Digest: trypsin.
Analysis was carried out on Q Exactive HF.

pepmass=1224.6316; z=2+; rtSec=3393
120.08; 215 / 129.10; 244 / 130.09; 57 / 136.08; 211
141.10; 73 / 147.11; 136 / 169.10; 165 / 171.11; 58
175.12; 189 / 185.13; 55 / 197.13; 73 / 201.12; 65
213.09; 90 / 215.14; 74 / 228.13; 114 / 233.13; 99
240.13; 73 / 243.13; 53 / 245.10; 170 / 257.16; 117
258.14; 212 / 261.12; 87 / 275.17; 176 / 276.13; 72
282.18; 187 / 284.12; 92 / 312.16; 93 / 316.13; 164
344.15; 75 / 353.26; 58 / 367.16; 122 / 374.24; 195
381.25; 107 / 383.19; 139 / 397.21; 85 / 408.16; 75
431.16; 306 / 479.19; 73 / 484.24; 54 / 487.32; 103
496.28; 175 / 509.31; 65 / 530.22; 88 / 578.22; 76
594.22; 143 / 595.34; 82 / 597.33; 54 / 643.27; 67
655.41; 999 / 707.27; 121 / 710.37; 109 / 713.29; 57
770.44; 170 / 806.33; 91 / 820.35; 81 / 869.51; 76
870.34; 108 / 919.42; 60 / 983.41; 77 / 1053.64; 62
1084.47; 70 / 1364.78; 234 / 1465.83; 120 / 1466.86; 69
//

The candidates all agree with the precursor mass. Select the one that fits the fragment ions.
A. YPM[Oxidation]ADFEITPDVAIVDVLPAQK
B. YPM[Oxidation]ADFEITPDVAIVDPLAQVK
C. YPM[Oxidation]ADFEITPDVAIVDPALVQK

C (YPM[Oxidation]ADFEITPDVAIVDPALVQK).

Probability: 99%
Annotation: 120.08 = F immonium, 129.10 = y1-H2O, 130.09 = y1-NH3, 136.08 = Y immonium, 141.10 = PA-CO internal, 147.11 = y1, 169.10 = PA internal, 171.11 = VA internal, 185.13 = AI internal, 197.13 = IT-H2O internal, 213.09 = PD internal, 215.14 = IT internal, 228.13 = VQ internal, 233.13 = a2, 243.13 = EI internal, 245.10 = PM[Oxidation] internal, 257.16 = y2-H2O, 258.14 = y2-NH3, 261.12 = b2, 275.17 = y2, 282.18 = PAL internal, 284.12 = DPA internal, 312.16 = PDV internal, 316.13 = PM[Oxidation]A internal, 374.24 = y3, 383.19 = PDVA internal, 397.21 = DPAL internal, 408.16 = b3, 431.16 = PM[Oxidation]AD internal, 479.19 = b4, 487.32 = y4, 496.28 = PDVAI internal, 509.31 = PALVQ internal, 594.22 = b5, 595.34 = PDVAIV internal, 655.41 = y6, 707.27 = PM[Oxidation]ADFE internal, 770.44 = y7, 806.33 = b7-CH4SO, 869.51 = y8, 870.34 = b7, 919.42 = b8-CH4SO, 983.41 = b8, 1053.64 = y10, 1084.47 = b9, 1364.78 = y13, 1465.83 = y14